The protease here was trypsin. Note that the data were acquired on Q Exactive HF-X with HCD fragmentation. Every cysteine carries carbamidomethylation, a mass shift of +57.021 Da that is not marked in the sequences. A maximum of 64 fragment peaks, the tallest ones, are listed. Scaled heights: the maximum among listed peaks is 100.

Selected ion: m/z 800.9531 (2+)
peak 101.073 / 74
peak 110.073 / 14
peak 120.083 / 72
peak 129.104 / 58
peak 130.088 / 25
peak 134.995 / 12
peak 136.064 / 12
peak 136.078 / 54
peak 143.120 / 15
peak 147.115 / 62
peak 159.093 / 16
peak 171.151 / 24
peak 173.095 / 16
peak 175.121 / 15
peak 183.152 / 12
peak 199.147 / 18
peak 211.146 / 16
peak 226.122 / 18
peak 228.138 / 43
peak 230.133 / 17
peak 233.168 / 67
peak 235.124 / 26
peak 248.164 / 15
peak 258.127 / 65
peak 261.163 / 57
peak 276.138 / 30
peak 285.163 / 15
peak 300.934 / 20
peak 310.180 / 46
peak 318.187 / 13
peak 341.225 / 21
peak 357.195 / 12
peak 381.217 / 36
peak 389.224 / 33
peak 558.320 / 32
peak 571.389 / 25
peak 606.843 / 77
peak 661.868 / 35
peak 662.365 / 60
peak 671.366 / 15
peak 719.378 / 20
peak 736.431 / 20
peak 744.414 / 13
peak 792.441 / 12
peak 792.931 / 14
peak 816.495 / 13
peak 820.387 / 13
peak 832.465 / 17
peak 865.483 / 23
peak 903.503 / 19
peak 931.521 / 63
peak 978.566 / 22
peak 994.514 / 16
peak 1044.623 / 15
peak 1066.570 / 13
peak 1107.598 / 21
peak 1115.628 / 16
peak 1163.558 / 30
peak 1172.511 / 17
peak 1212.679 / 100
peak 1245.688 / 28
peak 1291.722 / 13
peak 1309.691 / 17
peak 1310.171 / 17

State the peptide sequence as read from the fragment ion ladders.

The 2+ precursor ion, m/z 800.9531, has neutral mass 1599.892 Da.

Starting from water plus a proton (19.018), the y series reads from the C-terminus:
y1 147.115: +128.097 = K
y2 310.180: +163.065 = Y
y3 381.217: +71.037 = A
y? 736.431: +355.214 = a gap (residues unknown)
y? 865.483: +129.052 = E
y? 978.566: +113.083 = L/I
y? 1115.628: +137.062 = H
y? 1212.679: +97.051 = P
From the last y ion up to MH+: 388.22 = a gap (residues unknown)

Series: b; read from: N-terminus; start: a proton (1.007):
b2 261.163: +260.156 = a gap that fits F + L/I (order open)
b3 389.224: +128.061 = Q
b? 994.514: +605.290 = a gap (residues unknown)
b? 1107.598: +113.084 = L/I
b? 1291.722: +184.124 = a gap that fits A + L/I (order open)
From the end of the b ladder to the whole peptide (MH+, less water): 291.17 = a gap that fits K + Y (order open)

Between the cleavages of b 994.514 and y 736.431, by the precursor mass: 129.04 = E
Between the cleavages of b 1107.598 and y 381.217, by the precursor mass: 113.09 = L/I

So far the sequence reads <260.156>QPHLEELLAYK, with masses in place of the unread parts. L stands for leucine or isoleucine, which have the same mass.

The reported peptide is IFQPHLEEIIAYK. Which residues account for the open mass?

IF weighs 260.152, for the gap of 260.156.
Peptide mass: 1599.866 Da (calculated).

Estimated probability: 99%
Assignments: y10 = 1212.679 | y10(2+) = 606.843 | immonium Q = 101.073 | immonium F = 120.083 | a2 = 233.168 | y1 = 147.115 | y11-NH3(2+) = 662.365 | y1-H2O = 129.104 | b2 = 261.163 | immonium Y = 136.078 | y2 = 310.180 | y3 = 381.217 | y11-H2O(2+) = 661.868 | b3 = 389.224 | y9(2+) = 558.320 | FQ internal = 276.138 | PH internal = 235.124 | y1-NH3 = 130.088 | y7 = 865.483 | y8 = 978.566 | b9 = 1107.598 | b12-NH3(2+) = 719.378 | y6 = 736.431 | QP internal = 226.122 | b8 = 994.514 | y9 = 1115.628 | immonium H = 110.073 | b11 = 1291.722 | y12(2+) = 744.414 | prec-NH3(2+) = 792.441